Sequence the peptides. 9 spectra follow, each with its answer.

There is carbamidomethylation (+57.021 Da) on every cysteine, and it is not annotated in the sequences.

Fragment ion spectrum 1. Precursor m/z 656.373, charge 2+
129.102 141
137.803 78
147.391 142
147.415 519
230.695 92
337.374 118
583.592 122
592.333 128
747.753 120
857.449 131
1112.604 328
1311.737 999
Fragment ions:
- 129.102: y_1-H2O
- 592.333: y_11²⁺
- 857.449: y_7
- 1112.604: y_10
- 1311.737: p
Proposed peptides:
1. KAVGVVENPDRK [90%]
Residues whose order the peaks leave open: V3-V5, V6-K12

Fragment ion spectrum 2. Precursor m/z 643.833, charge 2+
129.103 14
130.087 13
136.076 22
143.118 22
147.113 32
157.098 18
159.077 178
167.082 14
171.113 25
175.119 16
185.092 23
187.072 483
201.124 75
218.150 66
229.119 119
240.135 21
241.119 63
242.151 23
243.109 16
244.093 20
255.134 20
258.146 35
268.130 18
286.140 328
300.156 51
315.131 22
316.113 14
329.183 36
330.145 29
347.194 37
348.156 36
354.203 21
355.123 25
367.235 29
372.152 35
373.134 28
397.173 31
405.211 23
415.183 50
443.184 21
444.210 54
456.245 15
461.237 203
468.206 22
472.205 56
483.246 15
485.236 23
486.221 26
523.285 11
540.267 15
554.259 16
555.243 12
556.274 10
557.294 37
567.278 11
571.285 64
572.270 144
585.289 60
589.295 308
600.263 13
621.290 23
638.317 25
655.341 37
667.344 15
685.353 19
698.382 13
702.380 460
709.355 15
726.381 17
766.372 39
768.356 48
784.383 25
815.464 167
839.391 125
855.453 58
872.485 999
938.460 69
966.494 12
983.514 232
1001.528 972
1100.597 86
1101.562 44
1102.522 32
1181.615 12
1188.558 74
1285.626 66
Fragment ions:
- 129.103: y_1-H2O
- 130.087: y_1-NH3
- 143.118: internal-AV-CO
- 147.113: y_1
- 159.077: a_2
- 171.113: internal-AV
- 187.072: b_2
- 201.124: y_2-NH3
- 218.150: y_2
- 229.119: internal-VE
- 242.151: internal-IQ
- 243.109: internal-QN
- 244.093: internal-NE
- 258.146: a_3
- 268.130: b_3-H2O
- 286.140: b_3
- 300.156: internal-AVE
- 315.131: internal-NEA
- 329.183: y_3-H2O
- 347.194: y_3
- 372.152: internal-QNE
- 397.173: b_4-H2O
- 415.183: b_4
- 444.210: y_4-NH3
- 461.237: y_4
- 472.205: b_5
- 485.236: internal-IQNE
- 557.294: a_6
- 567.278: b_6-H2O
- 571.285: y_5-H2O
- 572.270: y_5-NH3
- 585.289: b_6
- 589.295: y_5
- 685.353: y_6-NH3
- 702.380: y_6
- 815.464: y_7
- 855.453: y_8-NH3
- 872.485: y_8
- 983.514: y_9-H2O
- 1001.528: y_9
- 1100.597: y_10
Proposed peptides:
1. DAVEGLIQNEAK [99%]
Residues whose order the peaks leave open: D1-A2

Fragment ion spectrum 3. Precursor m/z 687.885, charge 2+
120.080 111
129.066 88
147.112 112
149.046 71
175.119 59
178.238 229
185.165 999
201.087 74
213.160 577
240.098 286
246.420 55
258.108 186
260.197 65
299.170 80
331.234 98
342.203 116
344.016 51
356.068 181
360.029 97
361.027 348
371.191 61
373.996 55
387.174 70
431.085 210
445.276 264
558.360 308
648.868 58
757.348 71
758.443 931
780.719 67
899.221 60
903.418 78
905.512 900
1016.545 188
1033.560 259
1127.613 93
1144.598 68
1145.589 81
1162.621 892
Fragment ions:
- 120.080: imm(F)
- 147.112: y_1
- 185.165: a_2
- 201.087: internal-AE
- 213.160: b_2
- 240.098: internal-EQ-H2O
- 258.108: internal-EQ
- 260.197: y_2
- 299.170: internal-INA
- 331.234: y_3
- 342.203: b_3
- 371.191: internal-LEQ
- 445.276: y_4
- 558.360: y_5
- 758.443: y_7
- 905.512: y_8
- 1016.545: y_9-NH3
- 1033.560: y_9
- 1144.598: y_10-H2O
- 1145.589: y_10-NH3
- 1162.621: y_10
Proposed peptides:
1. VLEQFAEINAIK [99%]
Residues whose order the peaks leave open: V1-L2, A6-E7

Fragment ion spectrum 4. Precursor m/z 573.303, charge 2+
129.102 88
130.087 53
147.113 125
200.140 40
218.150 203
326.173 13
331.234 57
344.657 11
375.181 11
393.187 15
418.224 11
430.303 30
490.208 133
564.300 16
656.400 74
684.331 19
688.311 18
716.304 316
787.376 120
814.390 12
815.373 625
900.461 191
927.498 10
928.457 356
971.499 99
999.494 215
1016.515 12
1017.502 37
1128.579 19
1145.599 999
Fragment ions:
- 129.102: y_1-H2O
- 130.087: y_1-NH3
- 147.113: y_1
- 200.140: y_2-H2O
- 218.150: y_2
- 326.173: internal-PEV
- 331.234: y_3
- 375.181: b_3
- 430.303: y_4
- 490.208: b_4
- 564.300: p-H2O²⁺
- 656.400: y_6
- 688.311: a_6
- 716.304: b_6
- 787.376: a_7
- 815.373: b_7
- 900.461: a_8
- 928.457: b_8
- 971.499: a_9
- 999.494: b_9
- 1145.599: p
Proposed peptides:
1. MSRDPEVIAK [99%]
Residues whose order the peaks leave open: M1-R3, P5-E6

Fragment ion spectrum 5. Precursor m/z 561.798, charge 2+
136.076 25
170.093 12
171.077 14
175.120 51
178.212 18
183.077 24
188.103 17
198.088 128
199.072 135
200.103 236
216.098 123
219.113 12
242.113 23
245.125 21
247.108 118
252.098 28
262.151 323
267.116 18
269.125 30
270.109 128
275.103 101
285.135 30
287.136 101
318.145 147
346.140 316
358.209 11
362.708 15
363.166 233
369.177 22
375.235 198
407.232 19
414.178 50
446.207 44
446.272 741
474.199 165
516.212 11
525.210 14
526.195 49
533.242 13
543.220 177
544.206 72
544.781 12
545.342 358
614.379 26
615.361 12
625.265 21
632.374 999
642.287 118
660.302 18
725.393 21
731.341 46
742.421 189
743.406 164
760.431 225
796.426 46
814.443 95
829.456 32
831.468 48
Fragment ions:
- 136.076: imm(Y)
- 175.120: y_1
- 188.103: internal-QS-CO
- 198.088: internal-QS-H2O
- 200.103: internal-AQ
- 216.098: internal-QS
- 245.125: y_2-NH3
- 262.151: y_2
- 269.125: internal-AQS-H2O
- 275.103: b_2-NH3
- 287.136: internal-AQS
- 346.140: b_3-NH3
- 358.209: y_3-NH3
- 363.166: b_3
- 375.235: y_3
- 407.232: y_8-H2O²⁺
- 446.272: y_4
- 474.199: b_4-NH3
- 545.342: y_5
- 632.374: y_6
- 660.302: b_6-NH3
- 731.341: b_7-NH3
- 742.421: y_7-H2O
- 743.406: y_7-NH3
- 760.431: y_7
- 814.443: y_8-NH3
- 831.468: y_8
Proposed peptides:
1. QYAQSVAISR [99%]
Residues whose order the peaks leave open: Q1-Y2

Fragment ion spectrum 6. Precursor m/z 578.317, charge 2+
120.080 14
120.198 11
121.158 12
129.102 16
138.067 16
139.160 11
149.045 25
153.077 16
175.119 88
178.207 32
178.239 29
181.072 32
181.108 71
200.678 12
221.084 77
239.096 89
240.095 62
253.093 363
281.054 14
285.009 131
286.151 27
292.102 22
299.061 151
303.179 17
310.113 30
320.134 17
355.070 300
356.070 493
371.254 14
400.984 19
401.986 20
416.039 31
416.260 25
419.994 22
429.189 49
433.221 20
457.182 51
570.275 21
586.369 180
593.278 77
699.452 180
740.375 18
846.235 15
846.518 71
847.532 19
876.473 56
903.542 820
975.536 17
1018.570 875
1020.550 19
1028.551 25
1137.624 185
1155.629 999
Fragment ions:
- 120.080: imm(F)
- 175.119: y_1
- 253.093: b_2
- 286.151: y_2-NH3
- 292.102: b_3-H2O
- 303.179: y_2
- 310.113: b_3
- 416.260: y_3
- 429.189: a_4
- 457.182: b_4
- 570.275: b_5
- 586.369: y_5
- 699.452: y_6
- 740.375: b_7
- 846.518: y_7
- 903.542: y_8
- 1018.570: y_9
- 1155.629: p
Proposed peptides:
1. HDGFLGILQR [99%]
Residues whose order the peaks leave open: G6-I7

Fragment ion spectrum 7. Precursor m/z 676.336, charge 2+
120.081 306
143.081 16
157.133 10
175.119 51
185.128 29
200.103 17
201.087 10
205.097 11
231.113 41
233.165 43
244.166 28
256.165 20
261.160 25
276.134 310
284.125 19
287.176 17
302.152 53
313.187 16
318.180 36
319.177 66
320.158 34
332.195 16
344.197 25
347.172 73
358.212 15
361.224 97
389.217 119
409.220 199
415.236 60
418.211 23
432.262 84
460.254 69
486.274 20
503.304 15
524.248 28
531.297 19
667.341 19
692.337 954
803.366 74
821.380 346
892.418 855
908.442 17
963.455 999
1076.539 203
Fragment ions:
- 120.081: imm(F)
- 143.081: internal-AA
- 157.133: internal-LA-CO
- 175.119: y_1
- 185.128: internal-LA
- 201.087: internal-AE
- 205.097: internal-GF
- 233.165: internal-FL-CO
- 256.165: internal-LAA
- 261.160: internal-FL
- 276.134: b_3
- 284.125: internal-PAD
- 318.180: internal-GFL
- 332.195: internal-FLA
- 361.224: a_4
- 389.217: b_4
- 409.220: y_3
- 432.262: a_5
- 460.254: b_5
- 524.248: y_4
- 531.297: b_6
- 692.337: y_6
- 803.366: y_7-H2O
- 821.380: y_7
- 892.418: y_8
- 963.455: y_9
- 1076.539: y_10
Proposed peptides:
1. AGFLAAEPADYAR [99%]
Residues whose order the peaks leave open: A1-F3, P8-A9, Y11-A12

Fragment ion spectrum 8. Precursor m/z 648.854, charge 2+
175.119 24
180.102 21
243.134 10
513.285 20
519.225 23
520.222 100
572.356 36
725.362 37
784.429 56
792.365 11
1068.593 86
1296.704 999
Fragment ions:
- 175.119: y_1
- 513.285: b_4
- 572.356: y_6
- 725.362: b_6
- 784.429: y_8
- 1068.593: y_10
- 1296.704: p
Proposed peptides:
1. VEQRPDGGIGIR [90%]
Residues whose order the peaks leave open: V1-E2, Q3-R4, P5-D6, G7-I11

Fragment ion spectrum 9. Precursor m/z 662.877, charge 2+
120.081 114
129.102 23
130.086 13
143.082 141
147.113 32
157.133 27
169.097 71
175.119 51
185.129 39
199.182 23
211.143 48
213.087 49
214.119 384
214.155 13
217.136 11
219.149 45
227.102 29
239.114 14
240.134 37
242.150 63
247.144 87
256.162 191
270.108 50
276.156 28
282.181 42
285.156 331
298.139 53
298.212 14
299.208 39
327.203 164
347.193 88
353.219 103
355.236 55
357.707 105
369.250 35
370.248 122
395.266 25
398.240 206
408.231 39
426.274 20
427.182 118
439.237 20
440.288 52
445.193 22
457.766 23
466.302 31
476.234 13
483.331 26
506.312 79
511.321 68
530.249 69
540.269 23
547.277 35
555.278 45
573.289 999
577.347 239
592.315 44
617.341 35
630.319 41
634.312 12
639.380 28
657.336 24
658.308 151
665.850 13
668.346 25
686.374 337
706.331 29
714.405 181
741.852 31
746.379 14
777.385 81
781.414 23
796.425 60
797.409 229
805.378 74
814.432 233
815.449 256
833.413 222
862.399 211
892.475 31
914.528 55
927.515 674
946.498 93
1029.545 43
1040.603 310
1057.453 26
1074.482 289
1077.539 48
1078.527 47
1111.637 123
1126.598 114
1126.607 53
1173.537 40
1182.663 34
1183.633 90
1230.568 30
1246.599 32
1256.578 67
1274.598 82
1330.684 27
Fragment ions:
- 129.102: y_1-H2O
- 130.086: y_1-NH3
- 143.082: b_2
- 147.113: y_1
- 157.133: internal-AL-CO
- 185.129: internal-AL
- 211.143: internal-IP
- 214.119: b_3
- 214.155: internal-LQ-CO
- 227.102: internal-PE
- 242.150: internal-LQ
- 276.156: y_2
- 285.156: b_4
- 298.139: internal-PEA
- 298.212: internal-ALL
- 327.203: internal-AAAL
- 347.193: y_3
- 355.236: internal-LLQ
- 369.250: internal-AALL
- 370.248: a_5
- 398.240: b_5
- 426.274: internal-ALLQ
- 427.182: internal-PEAE
- 476.234: y_4
- 483.331: a_6
- 511.321: b_6
- 555.278: y_5-H2O
- 573.289: y_5
- 639.380: b_7
- 686.374: y_6
- 796.425: y_7-H2O
- 797.409: y_7-NH3
- 814.432: y_7
- 927.515: y_8
- 1040.603: y_9
- 1111.637: y_10
Proposed peptides:
1. AAAALLQIPEAEK [99%]
Residues whose order the peaks leave open: none

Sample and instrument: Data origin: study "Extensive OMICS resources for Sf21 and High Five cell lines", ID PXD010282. Species listed for the study: Spodoptera frugiperda and Trichoplusia ni. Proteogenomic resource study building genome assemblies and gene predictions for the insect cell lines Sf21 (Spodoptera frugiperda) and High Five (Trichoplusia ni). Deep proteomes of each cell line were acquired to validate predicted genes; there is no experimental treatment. Proteolysis: trypsin. Note that fragments of known charge are reported as if singly charged.